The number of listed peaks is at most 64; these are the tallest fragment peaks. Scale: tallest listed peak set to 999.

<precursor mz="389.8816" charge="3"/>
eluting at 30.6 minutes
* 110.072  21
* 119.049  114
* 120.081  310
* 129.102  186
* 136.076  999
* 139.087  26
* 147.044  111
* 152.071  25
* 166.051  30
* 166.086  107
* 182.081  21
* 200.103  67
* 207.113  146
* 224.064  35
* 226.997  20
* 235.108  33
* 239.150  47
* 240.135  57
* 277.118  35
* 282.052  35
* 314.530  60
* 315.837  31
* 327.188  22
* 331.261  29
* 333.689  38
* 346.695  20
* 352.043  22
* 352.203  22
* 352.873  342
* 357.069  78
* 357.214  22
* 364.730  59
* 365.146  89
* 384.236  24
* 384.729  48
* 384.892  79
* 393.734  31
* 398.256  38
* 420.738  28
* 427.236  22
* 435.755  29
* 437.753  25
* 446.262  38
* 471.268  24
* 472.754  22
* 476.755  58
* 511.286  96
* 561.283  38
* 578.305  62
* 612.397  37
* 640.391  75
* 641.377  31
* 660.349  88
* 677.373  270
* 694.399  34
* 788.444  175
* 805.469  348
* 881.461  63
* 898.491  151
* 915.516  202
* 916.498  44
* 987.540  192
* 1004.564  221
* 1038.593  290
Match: YAQKVRQQF
Chance of being right: 0.99
Also possible: none
Mass error: +2.8 ppm; Explained intensity: 52%; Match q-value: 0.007; Species: Homo sapiens; Residues whose order the peaks leave open: R6-Q7
Fragment annotation:
m/z 120.081: imm(F)
m/z 136.076: imm(Y)
m/z 166.086: y1
m/z 200.103: internal-AQ
m/z 207.113: a2
m/z 235.108: b2
m/z 277.118: y2-NH3
m/z 384.236: internal-VRQ
m/z 437.753: b7^2
m/z 561.283: y4-NH3
m/z 578.305: y4
m/z 660.349: y5-NH3
m/z 677.373: y5
m/z 788.444: y6-NH3
m/z 805.469: y6
m/z 916.498: y7-NH3
m/z 987.540: y8-NH3
m/z 1004.564: y8

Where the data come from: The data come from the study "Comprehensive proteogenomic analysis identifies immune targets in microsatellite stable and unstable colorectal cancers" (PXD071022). The material is from Homo sapiens. The sample: material: primary tumor tissue (colon); clinical group: colorectal adenocarcinoma; extract: HLA class I peptides (W6/32 immunoprecipitation). Digestion: none; peptides measured without protease treatment. Spectrometer: Orbitrap Ascend.